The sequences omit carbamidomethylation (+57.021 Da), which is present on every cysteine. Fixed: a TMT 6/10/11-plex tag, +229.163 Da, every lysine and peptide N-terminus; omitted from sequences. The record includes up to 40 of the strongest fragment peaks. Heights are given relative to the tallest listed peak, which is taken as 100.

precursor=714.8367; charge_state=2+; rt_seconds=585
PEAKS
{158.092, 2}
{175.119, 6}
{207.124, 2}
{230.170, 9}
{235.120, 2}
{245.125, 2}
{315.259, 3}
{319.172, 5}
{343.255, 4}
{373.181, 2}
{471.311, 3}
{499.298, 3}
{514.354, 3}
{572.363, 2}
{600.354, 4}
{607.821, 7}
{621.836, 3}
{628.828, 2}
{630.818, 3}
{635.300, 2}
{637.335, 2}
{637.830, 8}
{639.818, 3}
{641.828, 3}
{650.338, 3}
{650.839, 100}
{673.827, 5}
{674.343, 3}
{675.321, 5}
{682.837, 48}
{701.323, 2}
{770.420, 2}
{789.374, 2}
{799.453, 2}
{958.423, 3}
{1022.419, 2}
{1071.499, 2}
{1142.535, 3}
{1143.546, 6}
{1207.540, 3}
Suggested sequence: LQESM(ox)M(ox)EGSR
Est. probability: 90%
Runners-up: none in contention
PTMs: oxidation on M5 and oxidation on M6; Error: +0.1 ppm; Explained intensity: 33%; Backbone bonds with an ion: 5 of 9; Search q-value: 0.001; Neutral mass: 1427.659 Da; Stretches of unproven order: S4-E7, G8-S9
Matched peaks:
* 682.837 = parent-64(2+)
* 230.170 = intact tag
* 175.119 = y1
* 319.172 = y3
* 600.354 = b3
* 343.255 = b1
* 471.311 = b2
* 315.259 = a1
* 158.092 = y1-17
* 770.420 = b5-64
* 1022.419 = y9-64
* 245.125 = y2-17
* 572.363 = a3

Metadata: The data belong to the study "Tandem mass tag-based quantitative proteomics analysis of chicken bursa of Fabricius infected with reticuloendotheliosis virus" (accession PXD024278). Sample source (organism): Gallus gallus. Experimental condition: strain: specific-pathogen-free chicken; material: bursa of Fabricius; fraction: 5. Protein cleavage by trypsin. Mass spectrometer Q Exactive Plus, fragmentation HCD.